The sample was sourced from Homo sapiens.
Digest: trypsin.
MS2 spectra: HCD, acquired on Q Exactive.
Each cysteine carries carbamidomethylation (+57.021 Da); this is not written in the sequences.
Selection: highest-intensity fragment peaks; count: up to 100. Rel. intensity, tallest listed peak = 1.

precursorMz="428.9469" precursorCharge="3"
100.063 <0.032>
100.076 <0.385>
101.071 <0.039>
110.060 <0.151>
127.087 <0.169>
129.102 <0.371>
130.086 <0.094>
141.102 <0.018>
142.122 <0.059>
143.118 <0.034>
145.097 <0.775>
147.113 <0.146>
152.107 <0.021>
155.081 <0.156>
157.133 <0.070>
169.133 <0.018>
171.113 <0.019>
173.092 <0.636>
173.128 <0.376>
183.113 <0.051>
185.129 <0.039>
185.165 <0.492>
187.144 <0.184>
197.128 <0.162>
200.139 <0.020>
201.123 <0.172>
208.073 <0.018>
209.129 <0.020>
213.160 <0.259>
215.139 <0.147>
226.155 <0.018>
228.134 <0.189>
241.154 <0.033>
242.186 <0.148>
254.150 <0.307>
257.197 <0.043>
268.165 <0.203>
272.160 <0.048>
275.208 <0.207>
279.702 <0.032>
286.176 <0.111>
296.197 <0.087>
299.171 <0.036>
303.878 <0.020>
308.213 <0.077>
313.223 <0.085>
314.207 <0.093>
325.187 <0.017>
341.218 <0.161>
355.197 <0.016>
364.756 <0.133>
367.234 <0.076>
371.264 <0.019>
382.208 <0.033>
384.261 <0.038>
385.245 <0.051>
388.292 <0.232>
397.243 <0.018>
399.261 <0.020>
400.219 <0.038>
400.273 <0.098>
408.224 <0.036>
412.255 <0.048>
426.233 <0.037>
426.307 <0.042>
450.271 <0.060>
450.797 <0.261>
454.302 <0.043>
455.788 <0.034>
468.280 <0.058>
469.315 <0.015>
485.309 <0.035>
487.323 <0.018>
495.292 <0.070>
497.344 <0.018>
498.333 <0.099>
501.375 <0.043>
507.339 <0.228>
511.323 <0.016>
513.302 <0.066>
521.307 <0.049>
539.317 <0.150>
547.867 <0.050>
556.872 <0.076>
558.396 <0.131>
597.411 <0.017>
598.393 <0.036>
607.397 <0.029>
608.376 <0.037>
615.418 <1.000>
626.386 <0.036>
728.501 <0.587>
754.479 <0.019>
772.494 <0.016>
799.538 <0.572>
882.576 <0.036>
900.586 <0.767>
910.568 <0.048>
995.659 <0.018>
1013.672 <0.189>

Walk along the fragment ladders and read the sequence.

The neutral mass calculated from the precursor m/z 428.9469 and charge 3+ is 1283.819 Da.

y ladder as read from the C-terminus, with water plus a proton (19.018) as the base:
y1 147.113: +128.095 = K
y2 275.208: +128.095 = K
y3 388.292: +113.084 = L/I
y4 501.375: +113.083 = L/I
y5 558.396: +57.021 = G
y6 615.418: +57.022 = G
y7 728.501: +113.083 = L/I
y8 799.538: +71.037 = A
y9 900.586: +101.048 = T
y10 1013.672: +113.086 = L/I
Delta mass, final y ion to intact peptide (MH+): 271.15 = residues left unassigned

From a start of one proton (1.007), the b ions read from the N-terminal end:
b2 173.092: +172.085 = a gap that may be A + T (this step gives no order)
b3 272.160: +99.068 = V
b4 385.245: +113.085 = L/I

Partial sequence: [gap 172.085]VLTALGGLLKK. Mass does not tell L from I, so L stands for either.

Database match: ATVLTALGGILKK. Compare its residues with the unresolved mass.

Gap 172.085 -> AT (172.085)
Calculated mass 1283.818 Da; observed 1283.819 Da.

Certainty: 99%
Assignments: 129.102 -> y1-H2O, 130.086 -> y1-NH3, 143.118 -> int LG-CO, 145.097 -> a2, 147.113 -> y1, 155.081 -> b2-H2O, 157.133 -> int AL-CO, 171.113 -> int LG, 173.092 -> b2, 173.128 -> int TV-CO, 183.113 -> int TV-H2O, 185.129 -> int AL, 185.165 -> int VL-CO, 187.144 -> int LT-CO, 197.128 -> int LT-H2O, 201.123 -> int TV, 213.160 -> int VL, 215.139 -> int LT, 228.134 -> int LGG, 242.186 -> int LK, 254.150 -> b3-H2O, 257.197 -> y2-H2O, 268.165 -> int LTA-H2O, 272.160 -> b3, 275.208 -> y2, 279.702 -> y5++, 286.176 -> int LTA, 296.197 -> int TVL-H2O, 299.171 -> int ALGG, 308.213 -> y6++, 314.207 -> int TVL, 341.218 -> int LGGI, 364.756 -> y7++, 367.234 -> b4-H2O, 371.264 -> y3-NH3, 385.245 -> b4, 388.292 -> y3, 399.261 -> int LTAL, 400.273 -> y8++, 450.797 -> y9++, 468.280 -> b5-H2O, 498.333 -> y10-H2O++, 501.375 -> y4, 507.339 -> y10++, 539.317 -> b6-H2O, 547.867 -> y11-H2O++, 556.872 -> y11++, 558.396 -> y5, 598.393 -> y6-NH3, 607.397 -> y12++, 615.418 -> y6, 728.501 -> y7, 799.538 -> y8, 882.576 -> y9-H2O, 900.586 -> y9, 995.659 -> y10-H2O, 1013.672 -> y10